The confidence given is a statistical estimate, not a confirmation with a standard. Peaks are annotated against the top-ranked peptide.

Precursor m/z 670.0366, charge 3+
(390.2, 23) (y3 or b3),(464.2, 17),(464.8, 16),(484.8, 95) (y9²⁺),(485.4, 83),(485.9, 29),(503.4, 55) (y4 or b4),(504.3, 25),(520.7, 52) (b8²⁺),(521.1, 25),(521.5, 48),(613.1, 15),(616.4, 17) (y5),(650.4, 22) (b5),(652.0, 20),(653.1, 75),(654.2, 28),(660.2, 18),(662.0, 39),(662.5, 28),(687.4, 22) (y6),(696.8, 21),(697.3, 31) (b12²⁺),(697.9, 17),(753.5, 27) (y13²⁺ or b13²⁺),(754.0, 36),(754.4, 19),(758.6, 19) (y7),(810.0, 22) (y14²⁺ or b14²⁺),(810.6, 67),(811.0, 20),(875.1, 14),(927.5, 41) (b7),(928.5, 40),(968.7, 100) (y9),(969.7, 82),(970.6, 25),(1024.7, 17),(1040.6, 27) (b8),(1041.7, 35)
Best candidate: FNQLFNYLPLAALIENK
P(correct): 99%
Formula: C96H146N22O25; Precursor mass error: +2.5 ppm; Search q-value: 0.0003; Precursor neutral mass: 2007.088 Da

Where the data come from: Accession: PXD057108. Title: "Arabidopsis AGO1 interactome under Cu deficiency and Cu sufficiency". Derived from Arabidopsis thaliana. Conditions of this sample: strain: Col-0; material: seedlings; time: 12 days growth; extract: Strep-Tactin affinity purification of TST-AGO1 complexes. The proteins had been digested by trypsin. Spectra from Orbitrap Fusion, fragmentation method CID. Fragments were measured at unit resolution, so match them within 0.5 m/z.